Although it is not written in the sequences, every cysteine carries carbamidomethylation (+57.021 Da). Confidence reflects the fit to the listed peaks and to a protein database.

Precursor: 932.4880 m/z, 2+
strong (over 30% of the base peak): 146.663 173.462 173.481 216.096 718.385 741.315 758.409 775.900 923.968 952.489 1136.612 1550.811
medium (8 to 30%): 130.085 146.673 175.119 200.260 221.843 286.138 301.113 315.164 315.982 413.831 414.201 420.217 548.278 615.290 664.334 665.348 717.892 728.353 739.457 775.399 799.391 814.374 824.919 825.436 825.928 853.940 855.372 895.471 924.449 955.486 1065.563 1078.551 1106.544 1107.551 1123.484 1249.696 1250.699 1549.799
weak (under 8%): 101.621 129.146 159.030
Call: TNVN(deam)GGAIAIGHPLGASGTR, high
Theoretical neutral mass: 1862.9599 Da | Backbone bonds with an ion: 12 of 19 | Order taken from the database: T1-N2, G5-A7, P13-L14, G15-A16, S17-T19
Peak labels: 175.119 y1, 420.217 y4, 548.278 y6, 758.409 y8, 895.471 y9, 952.489 y10, 1065.563 y11, 1136.612 y12, 1249.696 y13, 717.892 y16^2+, 1549.799 y17, 775.399 y17^2+, 216.096 b2, 315.164 b3, 728.353 b8, 799.391 b9, 1106.544 b12, 1078.551 a12, 923.968 prec-NH3^2+, 301.113 internal N(deam)GGA, 1107.551 b12 isotope, 1250.699 y13 isotope, 1550.811 y17 isotope

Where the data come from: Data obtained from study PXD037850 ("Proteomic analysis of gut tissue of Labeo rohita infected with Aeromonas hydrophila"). Sample from Labeo rohita. Conditions of this sample: material: intestine tissue; treatment: vehicle (PBS injection); time: 48 hours post infection. Enzyme: trypsin. Fragmentation: HCD; instrument: Orbitrap Fusion.